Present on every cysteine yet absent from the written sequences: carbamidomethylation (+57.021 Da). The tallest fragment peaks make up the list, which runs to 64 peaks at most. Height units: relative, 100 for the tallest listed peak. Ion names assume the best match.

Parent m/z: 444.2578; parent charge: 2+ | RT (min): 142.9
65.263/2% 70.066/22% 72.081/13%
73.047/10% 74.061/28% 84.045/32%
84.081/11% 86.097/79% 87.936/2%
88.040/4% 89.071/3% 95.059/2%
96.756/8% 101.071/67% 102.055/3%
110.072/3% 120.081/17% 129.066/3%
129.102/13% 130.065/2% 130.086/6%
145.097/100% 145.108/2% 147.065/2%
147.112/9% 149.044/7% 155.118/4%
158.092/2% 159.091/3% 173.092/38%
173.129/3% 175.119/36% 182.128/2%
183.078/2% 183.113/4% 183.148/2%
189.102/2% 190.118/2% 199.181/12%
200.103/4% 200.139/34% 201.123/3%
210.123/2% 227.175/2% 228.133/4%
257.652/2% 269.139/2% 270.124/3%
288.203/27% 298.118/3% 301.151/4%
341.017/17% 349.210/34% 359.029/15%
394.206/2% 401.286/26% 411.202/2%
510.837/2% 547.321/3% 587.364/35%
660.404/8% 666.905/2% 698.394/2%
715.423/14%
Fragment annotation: 175.119 = y1 | 288.203 = y2 | 401.286 = y3 | 587.364 = y4 | 715.423 = y5 | 173.092 = b2 | 301.151 = b3 | 158.092 = y1-17 | 698.394 = y5-17 | 74.061 = a1 | 145.097 = a2 | 199.181 = internal LL-28 | 200.103 = internal AQ | 227.175 = internal LL | 84.045 = immonium Q-17 | 86.097 = immonium L/I | 101.071 = immonium Q | 159.091 = immonium W
Match: TAQWLLR
Estimated probability: 0.99
Formula: C41H66N12O10
Precursor mass error: -1.6 ppm
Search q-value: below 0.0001
Source protein: Adenosine kinase (TRIADDRAFT_50549, B3S1W1)
Residues: 74-80

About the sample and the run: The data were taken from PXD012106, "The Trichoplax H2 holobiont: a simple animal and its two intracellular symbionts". Species sampled: Trichoplax sp. H2. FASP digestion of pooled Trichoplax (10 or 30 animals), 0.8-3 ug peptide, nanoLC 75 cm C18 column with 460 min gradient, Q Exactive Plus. Recorded for this sample: material: whole animals. The peptides result from digestion with trypsin. Method used for fragmentation: HCD.